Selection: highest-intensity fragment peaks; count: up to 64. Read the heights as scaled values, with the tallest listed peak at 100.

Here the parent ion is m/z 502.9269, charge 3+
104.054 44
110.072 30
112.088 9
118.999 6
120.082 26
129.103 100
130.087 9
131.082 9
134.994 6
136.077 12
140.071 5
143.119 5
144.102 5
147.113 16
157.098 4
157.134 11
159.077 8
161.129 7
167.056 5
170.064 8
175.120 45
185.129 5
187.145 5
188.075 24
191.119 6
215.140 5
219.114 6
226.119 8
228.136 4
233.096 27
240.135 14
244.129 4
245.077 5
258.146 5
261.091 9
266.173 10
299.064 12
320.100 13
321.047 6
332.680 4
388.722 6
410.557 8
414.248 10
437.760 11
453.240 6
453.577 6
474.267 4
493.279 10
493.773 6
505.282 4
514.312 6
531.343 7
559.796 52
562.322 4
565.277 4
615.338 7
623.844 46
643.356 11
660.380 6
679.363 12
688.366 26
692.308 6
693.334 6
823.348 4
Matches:
  MEKDETIESIRR, 99%
Molecular formula: C61H107N19O23S
Monoisotopic mass: 1505.7508 Da
Precursor error: +5.4 ppm
Explained intensity: 46%
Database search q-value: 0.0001
Observed mass: 1505.759 Da
Annotation: {"immonium M": 104.054, "immonium R-NH3": 112.088, "y1": 175.120, "internal-TI-CO": 187.145, "internal-TI": 215.140, "a2": 233.096, "internal-EK-H2O": 240.135, "internal-KD": 244.129, "internal-DE": 245.077, "internal-EK": 258.146, "b2": 261.091, "y4²⁺": 266.173, "y7²⁺": 437.760, "y8-H2O²⁺": 493.279, "y8-NH3²⁺": 493.773, "y4-NH3": 514.312, "y4": 531.343, "y9²⁺": 559.796, "y10²⁺": 623.844, "y5-NH3": 643.356, "y5": 660.380, "y11-H2O²⁺": 679.363, "y11²⁺": 688.366}

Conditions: Species listed for the study: Candidatus Kuenenia stuttgartensis and Candidatus Brocadia sapporoensis. Sample details: material: enrichment culture biomass. Proteolysis: trypsin. MS2 spectra: HCD, acquired on Q Exactive.